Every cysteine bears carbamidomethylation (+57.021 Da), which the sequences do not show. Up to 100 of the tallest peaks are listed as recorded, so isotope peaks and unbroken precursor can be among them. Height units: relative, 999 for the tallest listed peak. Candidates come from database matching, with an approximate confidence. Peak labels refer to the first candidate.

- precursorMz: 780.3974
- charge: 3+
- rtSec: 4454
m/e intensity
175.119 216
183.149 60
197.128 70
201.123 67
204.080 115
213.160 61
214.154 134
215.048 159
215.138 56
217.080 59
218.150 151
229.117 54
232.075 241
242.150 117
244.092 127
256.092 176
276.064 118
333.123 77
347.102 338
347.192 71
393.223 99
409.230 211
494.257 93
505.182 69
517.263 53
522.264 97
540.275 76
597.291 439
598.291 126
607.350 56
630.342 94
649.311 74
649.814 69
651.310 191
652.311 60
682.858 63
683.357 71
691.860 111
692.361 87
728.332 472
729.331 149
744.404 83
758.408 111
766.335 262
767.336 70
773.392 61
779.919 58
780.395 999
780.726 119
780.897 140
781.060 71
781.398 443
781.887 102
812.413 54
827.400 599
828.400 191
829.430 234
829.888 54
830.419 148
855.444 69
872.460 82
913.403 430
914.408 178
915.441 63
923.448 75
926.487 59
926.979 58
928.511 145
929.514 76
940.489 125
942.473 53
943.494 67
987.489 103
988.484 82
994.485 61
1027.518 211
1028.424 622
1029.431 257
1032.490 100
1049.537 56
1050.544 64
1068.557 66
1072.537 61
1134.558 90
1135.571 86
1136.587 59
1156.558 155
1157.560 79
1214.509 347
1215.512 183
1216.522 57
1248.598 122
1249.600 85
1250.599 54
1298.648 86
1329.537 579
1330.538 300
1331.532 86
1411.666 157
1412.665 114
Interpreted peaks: 201.123 = y2-NH3 | 218.150 = y2 | 347.192 = y3 | 494.257 = y4 | 517.263 = b5 | 607.350 = y5 | 630.342 = b6 | 744.404 = y6 | 758.408 = b7 | 780.395 = parent+++ | 780.726 = parent+++ M+1 | 781.060 = parent+++ M+2 | 812.413 = b8-NH3 | 829.430 = b8 | 855.444 = y7-NH3 | 872.460 = y7 | 923.448 = b16++ | 928.511 = b9 | 929.514 = b9 M+1 | 987.489 = y8 | 988.484 = y8 M+1 | 1134.558 = y9 | 1135.571 = y9 M+1 | 1248.598 = y10 | 1249.600 = y10 M+1 | 1250.599 = y10 M+2 | 1411.666 = y11 | 1412.665 = y11 M+1
Leading candidate: KTSEAIQAVYNFDQHLFEAK
Estimated probability: 0.99
PTMs: none
Mass error: +4.7 ppm
Matched intensity: 24%
Bonds covered: 14 of 19
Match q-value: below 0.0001
Protein match: E3 SUMO-protein ligase RanBP2 (100120774, A0A7M7H287)
Residues: 251-270
Taxon: Nasonia vitripennis
Residues whose order the peaks leave open: K1-A5, A19-K20
Looks chimeric with: ACDWDFDEEAFR [z=2] - 175.119 = y1 | 232.075 = b2 | 347.102 = b3 | 393.223 = y3 | 522.264 = y4 | 651.310 = y5 | 766.335 = y6 | 913.403 = y7 | 1214.509 = y9 | 1329.537 = y10

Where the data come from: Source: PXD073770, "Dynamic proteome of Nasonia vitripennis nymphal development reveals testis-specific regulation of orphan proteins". The sample analysed here came from Nasonia vitripennis. Digested with trypsin. The instrument in this experiment was Q Exactive HF.